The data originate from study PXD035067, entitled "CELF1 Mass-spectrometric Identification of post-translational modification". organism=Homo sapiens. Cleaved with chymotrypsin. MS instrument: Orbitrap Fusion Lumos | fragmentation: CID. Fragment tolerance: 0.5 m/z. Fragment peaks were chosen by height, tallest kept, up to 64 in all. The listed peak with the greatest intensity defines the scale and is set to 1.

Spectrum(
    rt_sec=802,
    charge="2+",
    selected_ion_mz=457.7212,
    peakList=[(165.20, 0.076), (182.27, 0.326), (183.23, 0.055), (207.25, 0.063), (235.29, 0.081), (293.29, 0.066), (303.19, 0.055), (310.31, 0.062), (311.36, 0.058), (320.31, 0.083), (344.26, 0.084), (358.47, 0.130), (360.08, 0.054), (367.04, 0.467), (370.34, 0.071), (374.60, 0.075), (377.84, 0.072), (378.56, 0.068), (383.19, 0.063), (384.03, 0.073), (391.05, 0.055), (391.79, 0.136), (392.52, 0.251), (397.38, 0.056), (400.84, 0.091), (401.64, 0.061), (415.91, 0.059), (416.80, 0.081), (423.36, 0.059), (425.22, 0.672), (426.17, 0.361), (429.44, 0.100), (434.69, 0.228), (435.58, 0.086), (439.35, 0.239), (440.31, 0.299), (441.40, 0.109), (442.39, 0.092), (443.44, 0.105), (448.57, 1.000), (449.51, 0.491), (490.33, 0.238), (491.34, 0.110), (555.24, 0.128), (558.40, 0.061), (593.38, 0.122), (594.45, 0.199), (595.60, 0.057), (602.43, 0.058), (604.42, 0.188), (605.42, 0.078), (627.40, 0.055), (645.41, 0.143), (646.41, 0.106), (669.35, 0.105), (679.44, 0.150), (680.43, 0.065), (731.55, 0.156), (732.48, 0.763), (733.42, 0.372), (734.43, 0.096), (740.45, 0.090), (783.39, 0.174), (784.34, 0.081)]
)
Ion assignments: 425.22 = b4 | 448.57 = precursor-H2O++ | 490.33 = y5 | 627.40 = y6 | 669.35 = b6 | 740.45 = y7 | 783.39 = b8 | 784.34 = b8 isotope
Top candidate: SSLHPM(+15.99)GGL
ID confidence: 0.99
Other contenders: nothing close
Modified residues: oxidation on M6; Calculated monoisotopic mass: 913.4328 Da; Mass error: -5.4 ppm; From protein: CUGBP Elav-like family member 1 (CELF1, Q92879); Protein positions: 248-256; Neutral mass: 913.428 Da; Residues the ladder does not order: P5-M6